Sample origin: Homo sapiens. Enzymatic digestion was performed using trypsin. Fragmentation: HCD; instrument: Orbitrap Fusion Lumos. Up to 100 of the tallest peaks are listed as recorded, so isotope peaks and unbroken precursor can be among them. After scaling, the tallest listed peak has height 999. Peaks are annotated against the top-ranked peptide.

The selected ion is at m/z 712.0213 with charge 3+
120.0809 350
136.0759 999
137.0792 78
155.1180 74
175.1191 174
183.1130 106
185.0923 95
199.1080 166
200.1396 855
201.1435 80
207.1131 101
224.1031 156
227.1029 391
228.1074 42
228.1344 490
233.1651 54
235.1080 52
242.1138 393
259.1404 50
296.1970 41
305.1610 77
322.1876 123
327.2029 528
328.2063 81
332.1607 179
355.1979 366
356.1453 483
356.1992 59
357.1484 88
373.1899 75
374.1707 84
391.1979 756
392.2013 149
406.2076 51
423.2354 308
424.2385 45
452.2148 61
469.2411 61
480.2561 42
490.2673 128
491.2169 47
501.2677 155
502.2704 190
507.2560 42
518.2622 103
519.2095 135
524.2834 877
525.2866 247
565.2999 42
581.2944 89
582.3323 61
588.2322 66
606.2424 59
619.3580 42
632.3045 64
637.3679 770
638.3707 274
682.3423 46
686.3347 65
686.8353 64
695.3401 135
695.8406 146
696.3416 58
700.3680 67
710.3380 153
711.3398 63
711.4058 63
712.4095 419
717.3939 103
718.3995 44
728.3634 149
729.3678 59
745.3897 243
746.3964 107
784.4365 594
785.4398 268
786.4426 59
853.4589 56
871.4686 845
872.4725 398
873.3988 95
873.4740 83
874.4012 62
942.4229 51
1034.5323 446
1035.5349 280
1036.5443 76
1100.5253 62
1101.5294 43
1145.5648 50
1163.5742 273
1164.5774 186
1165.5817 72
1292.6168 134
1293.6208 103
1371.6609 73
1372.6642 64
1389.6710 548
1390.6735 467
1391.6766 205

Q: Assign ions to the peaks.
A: 175.1191 [y1]; 322.1876 [y2]; 423.2354 [y3]; 524.2834 [y4]; 637.3679 [y5]; 784.4365 [y6]; 871.4686 [y7]; 1034.5323 [y8]; 1163.5742 [y9]; 1292.6168 [y10]; 1389.6710 [y11]; 695.3401 [y11^2]; 228.1344 [b2]; 391.1979 [b3]; 632.3045 [b6]; 745.3897 [b7]; 1100.5253 [b10]; 305.1610 [y2-17]; 406.2076 [y3-17]; 507.2560 [y4-17]; 619.3580 [y5-18]; 853.4589 [y7-18]; 1145.5648 [y9-18]; 1371.6609 [y11-18]; 686.3347 [y11-18^2]; 373.1899 [b3-18]; 374.1707 [b3-17]; 728.3634 [b7-17]; 200.1396 [a2]; 717.3939 [a7]; 185.0923 [int(PS)]; 199.1080 [int(PE-28)]; 207.1131 [int(SF-28)]; 224.1031 [int(PSG-18)]; 227.1029 [int(PE)]; 235.1080 [int(SF)]; 242.1138 [int(PSG)]; 355.1979 [int(PSGL)]; 356.1453 [int(PEE)]; 519.2095 [int(PEEY)]; 581.2944 [int(PSGLPE)]; 606.2424 [int(PEEYS)]; 120.0809 [immonium F]; 136.0759 [immonium Y]; 137.0792 [immonium Y M+1]; 201.1435 [a2 M+1]; 228.1074 [int(PE) M+1]; 356.1992 [int(PSGL) M+1]; 357.1484 [int(PEE) M+1]; 392.2013 [b3 M+1]; 424.2385 [y3 M+1]; 525.2866 [y4 M+1]; 638.3707 [y5 M+1]; 686.8353 [y11-18^2 M+1]; 695.8406 [y11^2 M+1]; 696.3416 [y11^2 M+2]; 718.3995 [a7 M+1]; 729.3678 [b7-17 M+1]; 746.3964 [b7 M+1]; 785.4398 [y6 M+1]; 786.4426 [y6 M+2]; 872.4725 [y7 M+1]; 873.4740 [y7 M+2]; 1035.5349 [y8 M+1]; 1036.5443 [y8 M+2]; 1101.5294 [b10 M+1]; 1164.5774 [y9 M+1]; 1165.5817 [y9 M+2]; 1293.6208 [y10 M+1]; 1372.6642 [y11-18 M+1]; 1390.6735 [y11 M+1]; 1391.6766 [y11 M+2]

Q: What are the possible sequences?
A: NLYPSGLPEEYSFLTTFR [secure, 99%]

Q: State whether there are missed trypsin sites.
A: No, none.

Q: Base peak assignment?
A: m/z 136.0759 = immonium Y; the immonium ion of tyrosine.